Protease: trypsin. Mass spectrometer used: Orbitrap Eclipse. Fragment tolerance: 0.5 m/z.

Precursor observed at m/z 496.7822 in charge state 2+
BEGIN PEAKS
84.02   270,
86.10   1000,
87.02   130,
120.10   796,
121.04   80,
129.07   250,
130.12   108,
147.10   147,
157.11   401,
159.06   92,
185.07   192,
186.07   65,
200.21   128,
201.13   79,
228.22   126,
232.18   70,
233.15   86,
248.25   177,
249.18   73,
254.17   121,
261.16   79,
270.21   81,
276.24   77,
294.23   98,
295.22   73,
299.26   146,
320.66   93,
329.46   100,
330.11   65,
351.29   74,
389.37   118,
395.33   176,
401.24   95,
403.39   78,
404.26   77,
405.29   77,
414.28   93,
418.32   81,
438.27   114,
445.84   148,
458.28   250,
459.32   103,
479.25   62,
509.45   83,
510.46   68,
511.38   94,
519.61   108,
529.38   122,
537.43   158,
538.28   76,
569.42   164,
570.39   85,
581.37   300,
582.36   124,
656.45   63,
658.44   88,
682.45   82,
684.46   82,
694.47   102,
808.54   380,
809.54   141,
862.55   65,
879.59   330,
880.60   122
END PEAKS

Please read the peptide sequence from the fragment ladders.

Precursor m/z = 496.7822, charge = 2+, neutral mass = 991.550 Da.

y series, C-terminal residue first, counted from water plus a proton (19.018):
y1 147.10: +128.08 = K/Q
y2 248.25: +101.15 = T
y3 395.33: +147.08 = F
y4 581.37: +186.04 = W
y5 694.47: +113.10 = L/I
y6 808.54: +114.07 = N
y7 879.59: +71.05 = A
Beyond the last y ion, up to the whole peptide (MH+): 112.97 = L/I

b-ion series, N-terminus onward, starting at 1.007 (a proton):
b2 185.07: +184.06 = perhaps A + L/I, or P + S (order unknown)
b3 299.26: +114.19 = N

Matched peptide: LANIWFTK. Calculated mass: 991.549 Da. Caveat: nothing in these steps tells L from I or K from Q.

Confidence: 99%
Matched peaks:
ion	m/z
imm(F)	120.10
y(1)	147.10
a(2)	157.11
imm(W)	159.06
b(2)	185.07
y(2)	248.25
b(3)	299.26
y(3)	395.33
y(4)	581.37
y(4) 13C	582.36
y(5)	694.47
y(6)	808.54
y(6) 13C	809.54
y(7)-NH3	862.55
y(7)	879.59
y(7) 13C	880.60